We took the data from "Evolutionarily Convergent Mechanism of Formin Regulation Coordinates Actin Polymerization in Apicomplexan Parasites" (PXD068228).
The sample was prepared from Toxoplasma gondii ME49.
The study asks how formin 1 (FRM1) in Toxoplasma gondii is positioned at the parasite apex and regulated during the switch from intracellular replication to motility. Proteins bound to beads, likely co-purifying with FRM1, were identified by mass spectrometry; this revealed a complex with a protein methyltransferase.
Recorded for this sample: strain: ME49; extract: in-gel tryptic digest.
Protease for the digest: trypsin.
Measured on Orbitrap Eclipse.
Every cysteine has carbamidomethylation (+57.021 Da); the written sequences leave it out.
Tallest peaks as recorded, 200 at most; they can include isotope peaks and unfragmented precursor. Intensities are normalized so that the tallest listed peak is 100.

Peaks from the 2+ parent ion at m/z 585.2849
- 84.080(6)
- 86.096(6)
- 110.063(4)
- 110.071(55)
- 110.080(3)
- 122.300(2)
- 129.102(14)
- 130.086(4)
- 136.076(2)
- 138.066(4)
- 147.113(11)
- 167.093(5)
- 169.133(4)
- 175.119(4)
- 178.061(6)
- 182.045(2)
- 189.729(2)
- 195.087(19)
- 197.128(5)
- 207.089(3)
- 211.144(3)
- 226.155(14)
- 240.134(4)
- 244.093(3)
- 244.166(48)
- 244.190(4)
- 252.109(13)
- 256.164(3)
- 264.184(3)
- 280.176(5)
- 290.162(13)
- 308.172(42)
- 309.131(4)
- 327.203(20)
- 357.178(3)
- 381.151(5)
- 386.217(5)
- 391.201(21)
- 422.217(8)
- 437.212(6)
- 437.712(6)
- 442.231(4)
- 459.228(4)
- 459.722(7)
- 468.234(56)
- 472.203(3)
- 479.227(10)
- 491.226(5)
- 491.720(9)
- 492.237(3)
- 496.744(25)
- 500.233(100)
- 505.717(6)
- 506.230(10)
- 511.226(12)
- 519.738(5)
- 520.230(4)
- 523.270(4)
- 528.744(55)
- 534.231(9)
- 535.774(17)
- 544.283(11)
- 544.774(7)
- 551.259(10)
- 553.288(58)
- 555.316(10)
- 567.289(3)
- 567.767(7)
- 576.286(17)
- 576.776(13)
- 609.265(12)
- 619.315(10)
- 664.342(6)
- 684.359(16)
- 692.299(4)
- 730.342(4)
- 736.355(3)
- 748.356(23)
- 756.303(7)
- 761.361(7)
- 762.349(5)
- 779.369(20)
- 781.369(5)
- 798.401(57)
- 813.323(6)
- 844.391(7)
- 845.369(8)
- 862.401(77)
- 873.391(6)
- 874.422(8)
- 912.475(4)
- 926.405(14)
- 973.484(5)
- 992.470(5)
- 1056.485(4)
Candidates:
- LGHNELDM[Oxidation]PK	99%
Calculated monoisotopic mass: 1168.5547 Da; Explained intensity: 81%; Cleavages seen: 9 of 9; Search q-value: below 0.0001; Organism: Toxoplasma gondii; Residues the ladder does not order: none
Matched peaks:
84.080 → immonium K-NH3
86.096 → immonium L/I
110.071 → immonium H
129.102 → y1-H2O
130.086 → y1-NH3
147.113 → y1
167.093 → GH-CO internal
195.087 → GH internal
226.155 → y2-H2O
244.093 → NE internal
244.166 → y2
252.109 → HN internal
280.176 → a3
290.162 → b3-H2O
308.172 → b3
309.131 → GHN internal
327.203 → y3-CH4SO
357.178 → NEL internal
381.151 → HNE internal
391.201 → y3
422.217 → b4
442.231 → y4-CH4SO
468.234 → y8-CH4SO^2+
472.203 → NELD internal
491.226 → y8-H2O^2+
491.720 → y8-NH3^2+
496.744 → y9-CH4SO^2+
500.233 → y8^2+
506.230 → y4
519.738 → y9-H2O^2+
520.230 → y9-NH3^2+
528.744 → y9^2+
534.231 → b5-NH3
551.259 → b5
553.288 → parent-CH4SO^2+
555.316 → y5-CH4SO
576.286 → parent-H2O^2+
576.776 → parent-NH3^2+
619.315 → y5
664.342 → b6
684.359 → y6-CH4SO
730.342 → y6-H2O
748.356 → y6
761.361 → b7-H2O
762.349 → b7-NH3
779.369 → b7
798.401 → y7-CH4SO
844.391 → y7-H2O
845.369 → y7-NH3
862.401 → y7
926.405 → b8
1056.485 → y9